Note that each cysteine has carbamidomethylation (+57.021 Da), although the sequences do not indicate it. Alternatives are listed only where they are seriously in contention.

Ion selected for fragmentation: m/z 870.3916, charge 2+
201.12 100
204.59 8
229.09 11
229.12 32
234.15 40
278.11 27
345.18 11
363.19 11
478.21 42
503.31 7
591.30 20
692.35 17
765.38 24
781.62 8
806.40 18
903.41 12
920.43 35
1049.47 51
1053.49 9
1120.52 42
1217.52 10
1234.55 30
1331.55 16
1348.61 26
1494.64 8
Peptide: DIYNNAENNTIDESK (0.99)
PTMs: none
Molecular formula: C71H110N20O31
Precursor error: +2.3 ppm
Explained intensity: 91%
Bond coverage: 12 of 14
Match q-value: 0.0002
Measured neutral mass: 1738.769 Da
Stretches of unproven order: D1-I2, S14-K15
Annotation: a2 201.12; y9 1049.47; y4 478.21; y10 1120.52; y2 234.15; y8 920.43; b2 229.12; y11 1234.55; YN internal 278.11; y12 1348.61; y5 591.30; y7 806.40; y6 692.35; y12-NH3 1331.55; y8-NH3 903.41; NN internal 229.09; y3 363.19; y3-H2O 345.18; y11-NH3 1217.52; y13-NH3 1494.64

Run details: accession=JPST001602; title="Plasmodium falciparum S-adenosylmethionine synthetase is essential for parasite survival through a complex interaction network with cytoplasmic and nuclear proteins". Experimental condition: organism: Plasmodium falciparum; strain: NF54; extract: streptavidin pull-down of biotinylated proteins; method: nanoLC-MS/MS Orbitrap Exploris 480 DDA positive mode. Cleavage enzyme: trypsin. Peptide fragmentation: HCD.